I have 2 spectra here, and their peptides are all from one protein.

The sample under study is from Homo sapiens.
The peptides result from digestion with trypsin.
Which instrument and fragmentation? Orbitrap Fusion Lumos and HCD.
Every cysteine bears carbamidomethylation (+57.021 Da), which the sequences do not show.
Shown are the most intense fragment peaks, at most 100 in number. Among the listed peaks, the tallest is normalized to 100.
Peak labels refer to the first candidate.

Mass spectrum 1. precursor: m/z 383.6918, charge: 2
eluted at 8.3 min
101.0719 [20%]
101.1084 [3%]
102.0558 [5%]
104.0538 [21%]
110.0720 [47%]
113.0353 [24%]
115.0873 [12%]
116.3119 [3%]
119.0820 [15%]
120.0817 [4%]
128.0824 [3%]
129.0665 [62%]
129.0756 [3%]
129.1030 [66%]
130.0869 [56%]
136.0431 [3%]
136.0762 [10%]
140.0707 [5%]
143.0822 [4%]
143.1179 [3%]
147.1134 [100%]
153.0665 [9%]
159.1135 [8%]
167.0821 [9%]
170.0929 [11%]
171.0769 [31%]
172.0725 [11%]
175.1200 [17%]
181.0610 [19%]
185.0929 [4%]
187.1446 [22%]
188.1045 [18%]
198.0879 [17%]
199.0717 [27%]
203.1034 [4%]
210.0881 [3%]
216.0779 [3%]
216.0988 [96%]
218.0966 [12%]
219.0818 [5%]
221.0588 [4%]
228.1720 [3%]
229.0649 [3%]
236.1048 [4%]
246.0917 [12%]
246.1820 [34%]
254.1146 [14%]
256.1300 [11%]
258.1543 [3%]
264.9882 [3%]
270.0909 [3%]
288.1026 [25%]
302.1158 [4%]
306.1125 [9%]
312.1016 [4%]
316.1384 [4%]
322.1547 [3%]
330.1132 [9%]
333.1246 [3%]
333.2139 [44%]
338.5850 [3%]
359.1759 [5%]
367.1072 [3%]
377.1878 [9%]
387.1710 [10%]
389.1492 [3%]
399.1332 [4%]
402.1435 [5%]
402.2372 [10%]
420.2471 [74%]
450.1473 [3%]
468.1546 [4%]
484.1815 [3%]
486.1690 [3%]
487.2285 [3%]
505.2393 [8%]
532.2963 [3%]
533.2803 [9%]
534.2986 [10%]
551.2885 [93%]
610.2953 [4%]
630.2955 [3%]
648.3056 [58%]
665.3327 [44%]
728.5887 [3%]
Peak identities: 147.1134 y1 +K; 246.1820 y2 +V; 333.2139 y3 +S; 420.2471 y4 +S; 551.2885 y5 +M; 665.3327 y6 +N; 216.0988 b2 +TN; 129.1030 y1-H2O; 130.0869 y1-NH3; 228.1720 y2-H2O; 402.2372 y4-H2O; 533.2803 y5-H2O; 648.3056 y6-NH3; 198.0879 b2-H2O; 199.0717 b2-NH3; 330.1132 b3-NH3; 188.1045 a2; 218.0966 int. NM-CO; 219.0818 int. MS; 246.0917 int. NM; 288.1026 int. MSS-H2O; 306.1125 int. MSS; 333.1246 int. NMS; 101.1084 imm. K; 104.0538 imm. M
Leading candidate: TNMSSVK
Probability: 99%

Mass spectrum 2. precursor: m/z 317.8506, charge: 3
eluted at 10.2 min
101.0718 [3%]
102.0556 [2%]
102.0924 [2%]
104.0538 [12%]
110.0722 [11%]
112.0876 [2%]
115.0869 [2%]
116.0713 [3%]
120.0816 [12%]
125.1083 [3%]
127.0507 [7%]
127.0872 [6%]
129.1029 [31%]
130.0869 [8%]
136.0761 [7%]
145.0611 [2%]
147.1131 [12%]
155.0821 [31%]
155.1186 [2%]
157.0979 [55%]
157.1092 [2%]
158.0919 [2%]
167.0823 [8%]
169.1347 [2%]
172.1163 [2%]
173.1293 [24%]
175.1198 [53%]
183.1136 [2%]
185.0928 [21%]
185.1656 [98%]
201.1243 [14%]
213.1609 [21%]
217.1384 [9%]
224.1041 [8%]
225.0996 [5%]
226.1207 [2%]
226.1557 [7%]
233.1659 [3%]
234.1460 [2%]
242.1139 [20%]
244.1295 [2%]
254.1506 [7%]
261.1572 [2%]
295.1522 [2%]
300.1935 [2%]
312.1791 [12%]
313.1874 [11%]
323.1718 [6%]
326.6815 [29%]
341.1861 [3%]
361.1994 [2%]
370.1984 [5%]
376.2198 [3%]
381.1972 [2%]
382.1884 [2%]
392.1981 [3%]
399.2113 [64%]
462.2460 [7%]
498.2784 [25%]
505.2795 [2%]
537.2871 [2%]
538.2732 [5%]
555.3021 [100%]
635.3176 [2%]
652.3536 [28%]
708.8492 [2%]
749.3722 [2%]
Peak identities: 175.1198 y1 +R; 312.1791 y2 +H; 399.2113 y3 +S; 498.2784 y4 +V; 555.3021 y5 +G; 652.3536 y6 +P; 326.6815 y6++; 370.1984 y7++ +S; 213.1609 b2 +VL; 300.1935 b3 +S; 157.1092 y1-H2O; 158.0919 y1-NH3; 295.1522 y2-NH3; 381.1972 y3-H2O; 382.1884 y3-NH3; 537.2871 y5-H2O; 538.2732 y5-NH3; 185.1656 a2; 127.0872 int. PG-CO; 129.1029 int. GV-CO; 155.0821 int. PG; 157.0979 int. GV; 167.0823 int. SP-H2O; 173.1293 int. LS-CO; 183.1136 int. LS-H2O; 185.0928 int. SP; 201.1243 int. LS; 224.1041 int. SPG-H2O; 225.0996 int. SH; 226.1207 int. GVS-H2O; 242.1139 int. SPG; 244.1295 int. GVS; 254.1506 int. PGV; 341.1861 int. SPGV; 110.0722 imm. H; 112.0876 imm. R-NH3
Leading candidate: VLSPGVSHR
Probability: 99%

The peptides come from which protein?
Mediator of DNA damage checkpoint protein 1 (MDC1, Q14676).